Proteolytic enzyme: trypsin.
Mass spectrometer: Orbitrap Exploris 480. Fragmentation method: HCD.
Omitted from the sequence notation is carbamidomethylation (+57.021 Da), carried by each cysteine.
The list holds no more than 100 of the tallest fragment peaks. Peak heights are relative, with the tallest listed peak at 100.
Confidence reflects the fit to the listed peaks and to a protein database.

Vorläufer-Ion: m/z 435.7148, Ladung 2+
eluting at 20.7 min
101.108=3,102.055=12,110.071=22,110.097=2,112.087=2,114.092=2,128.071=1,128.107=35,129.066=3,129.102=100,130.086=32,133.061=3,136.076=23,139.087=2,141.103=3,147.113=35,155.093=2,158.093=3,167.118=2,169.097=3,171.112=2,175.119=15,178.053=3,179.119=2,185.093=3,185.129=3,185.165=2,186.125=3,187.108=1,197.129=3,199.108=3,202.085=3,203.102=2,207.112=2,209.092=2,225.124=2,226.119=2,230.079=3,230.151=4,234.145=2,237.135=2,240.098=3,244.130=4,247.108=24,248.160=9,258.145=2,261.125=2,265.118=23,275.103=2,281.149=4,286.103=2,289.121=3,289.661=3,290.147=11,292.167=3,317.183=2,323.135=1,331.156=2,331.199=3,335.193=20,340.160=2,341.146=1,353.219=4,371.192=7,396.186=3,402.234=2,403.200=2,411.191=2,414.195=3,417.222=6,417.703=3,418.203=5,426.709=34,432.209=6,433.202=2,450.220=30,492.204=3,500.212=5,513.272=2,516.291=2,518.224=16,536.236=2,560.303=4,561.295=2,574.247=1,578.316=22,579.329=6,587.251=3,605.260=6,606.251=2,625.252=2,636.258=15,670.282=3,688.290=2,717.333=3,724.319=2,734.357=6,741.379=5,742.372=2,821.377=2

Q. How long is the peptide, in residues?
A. Residues: 7.

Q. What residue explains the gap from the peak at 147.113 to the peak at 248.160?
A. Delta = 101.047; match: threonine (T) (residue mass 101.048).

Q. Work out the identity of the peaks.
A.
101.108  a(1)
102.055  imm(E)
129.102  y(1)-H2O
130.086  y(1)-NH3
136.076  imm(Y)
147.113  y(1)
230.151  y(2)-H2O
248.160  y(2)
292.167  b(2)
317.183  y(3)-H2O
335.193  y(3)
403.200  b(3)-H2O
426.709  prec-H2O²⁺
432.209  y(4)-H2O
450.220  y(4)
518.224  b(4)-H2O
536.236  b(4)
605.260  b(5)-H2O
724.319  b(6)

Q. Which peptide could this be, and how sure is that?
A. KYEDSTK (0.98)

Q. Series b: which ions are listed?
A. b2, b4 and b6.